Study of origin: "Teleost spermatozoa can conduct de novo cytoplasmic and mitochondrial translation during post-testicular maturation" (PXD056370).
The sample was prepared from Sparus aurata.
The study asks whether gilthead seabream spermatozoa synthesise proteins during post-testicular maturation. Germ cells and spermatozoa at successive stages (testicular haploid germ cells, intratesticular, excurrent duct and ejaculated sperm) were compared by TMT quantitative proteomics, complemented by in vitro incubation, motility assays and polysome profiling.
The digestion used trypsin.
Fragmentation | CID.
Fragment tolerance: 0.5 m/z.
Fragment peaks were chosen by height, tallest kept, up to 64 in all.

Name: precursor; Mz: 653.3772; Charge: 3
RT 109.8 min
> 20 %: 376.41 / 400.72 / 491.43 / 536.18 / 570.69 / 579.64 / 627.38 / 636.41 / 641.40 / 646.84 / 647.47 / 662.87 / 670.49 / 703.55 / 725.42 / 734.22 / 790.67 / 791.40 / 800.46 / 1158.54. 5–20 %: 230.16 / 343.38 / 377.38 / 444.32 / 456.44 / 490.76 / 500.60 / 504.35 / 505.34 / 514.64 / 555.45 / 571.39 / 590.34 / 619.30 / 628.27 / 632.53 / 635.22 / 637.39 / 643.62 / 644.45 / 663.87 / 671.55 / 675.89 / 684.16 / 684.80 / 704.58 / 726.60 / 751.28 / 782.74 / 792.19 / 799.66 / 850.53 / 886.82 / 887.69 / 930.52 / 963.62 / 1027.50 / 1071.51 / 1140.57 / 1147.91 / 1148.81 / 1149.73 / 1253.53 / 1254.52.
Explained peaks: 376.41 = y1+; 491.43 = y2+; 590.34 = y3+; 703.55 = y4+; 800.46 = y5+; 887.69 = y6+; 444.32 = y6++; 1071.51 = b9+; 1158.54 = b10+; 579.64 = b10++; 734.22 = b13++; 647.47 = prec-H2O+++; 377.38 = y1+ 13C; 704.58 = y4+ 13C
Top hit: (+229.16)-VATALGEEASPLVDK(+229.16)
P(correct): 0.99
Modifications: a TMT 6/10/11-plex tag on the N-terminus and a TMT 6/10/11-plex tag on K15 | Elemental formula: C81[13C]8H150N18[15N]2O28 | Error: -2.0 ppm | Share of listed intensity explained: 38% | Bond coverage: 6 of 14 | Protein: Apolipoprotein A-II (apoa2, A0A671WM58) | Species: Sparus aurata | Measured neutral mass: 1957.110 Da | Residues the ladder does not order: V1-A9